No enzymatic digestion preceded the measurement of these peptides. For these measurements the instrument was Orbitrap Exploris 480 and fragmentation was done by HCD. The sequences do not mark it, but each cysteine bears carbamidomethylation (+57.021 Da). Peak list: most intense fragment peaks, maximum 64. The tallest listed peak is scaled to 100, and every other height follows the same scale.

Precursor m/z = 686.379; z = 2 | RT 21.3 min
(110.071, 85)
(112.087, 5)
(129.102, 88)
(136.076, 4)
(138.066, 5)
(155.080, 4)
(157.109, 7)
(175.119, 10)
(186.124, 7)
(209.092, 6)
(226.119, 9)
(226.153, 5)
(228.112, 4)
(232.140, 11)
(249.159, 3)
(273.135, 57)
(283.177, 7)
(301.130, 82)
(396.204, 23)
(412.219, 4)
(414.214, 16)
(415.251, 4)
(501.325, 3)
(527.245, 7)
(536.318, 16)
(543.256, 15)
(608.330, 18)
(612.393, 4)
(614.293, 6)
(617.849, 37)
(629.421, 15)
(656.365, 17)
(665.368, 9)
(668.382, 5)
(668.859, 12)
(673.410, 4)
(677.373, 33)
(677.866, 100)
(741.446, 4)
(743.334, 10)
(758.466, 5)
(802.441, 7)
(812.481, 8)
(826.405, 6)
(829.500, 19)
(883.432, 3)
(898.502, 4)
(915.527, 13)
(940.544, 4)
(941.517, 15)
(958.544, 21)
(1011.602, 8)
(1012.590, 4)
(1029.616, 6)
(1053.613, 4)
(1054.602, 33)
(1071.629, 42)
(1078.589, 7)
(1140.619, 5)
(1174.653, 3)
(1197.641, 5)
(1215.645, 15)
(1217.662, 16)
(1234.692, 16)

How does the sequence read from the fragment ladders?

The precursor has m/z 686.379 and charge 2+, which gives a neutral mass of 1370.743 Da.

In the y series, reading runs from the C-terminus and begins at water plus a proton (19.018):
y1 175.119: +156.101 = R
y2 232.140: +57.021 = G
y4 501.325: +269.185 = a gap, perhaps L/I + R
y5 629.421: +128.096 = K
y6 758.466: +129.045 = E
y7 829.500: +71.034 = A
y8 958.544: +129.044 = E
y9 1071.629: +113.085 = L/I
y10 1234.692: +163.063 = Y
From the final y ion to the whole peptide (MH+): 137.06 = H

With a proton (1.007) as the starting point, the b ladder from the N-terminus reads:
b2 301.130: +300.123 = a gap, perhaps H + Y, or N + W
b3 414.214: +113.084 = L/I
b4 543.256: +129.042 = E
b5 614.293: +71.037 = A
b6 743.334: +129.041 = E
b 1140.619: +397.285 = a gap (residues unknown)
b 1197.641: +57.022 = G
The whole peptide (MH+ - H2O) lies 156.10 above the last b ion, matching R

That gives HYLEAEK[269.185]GR; these steps do not settle the rest. L is written for L/I.

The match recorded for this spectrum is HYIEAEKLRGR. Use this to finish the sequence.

The gap of 269.185 is LR, calculated 269.185.
The whole peptide comes to 1370.742 Da, against 1370.743 measured.

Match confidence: 99%
Labelled peaks:
  110.071 imm H
  112.087 imm R-NH3
  136.076 imm Y
  157.109 y1-H2O+
  175.119 y1+
  232.140 y2+
  273.135 a2+
  301.130 b2+
  396.204 b3-H2O+
  414.214 b3+
  415.251 y7++
  501.325 y4+
  536.318 y9++
  543.256 b4+
  612.393 y5-NH3+
  614.293 b5+
  617.849 y10++
  629.421 y5+
  677.373 precursor-H2O++
  677.866 precursor-NH3++
  743.334 b6+
  758.466 y6+
  812.481 y7-NH3+
  829.500 y7+
  941.517 y8-NH3+
  958.544 y8+
  1053.613 y9-H2O+
  1054.602 y9-NH3+
  1071.629 y9+
  1140.619 b9+
  1197.641 b10+
  1217.662 y10-NH3+
  1234.692 y10+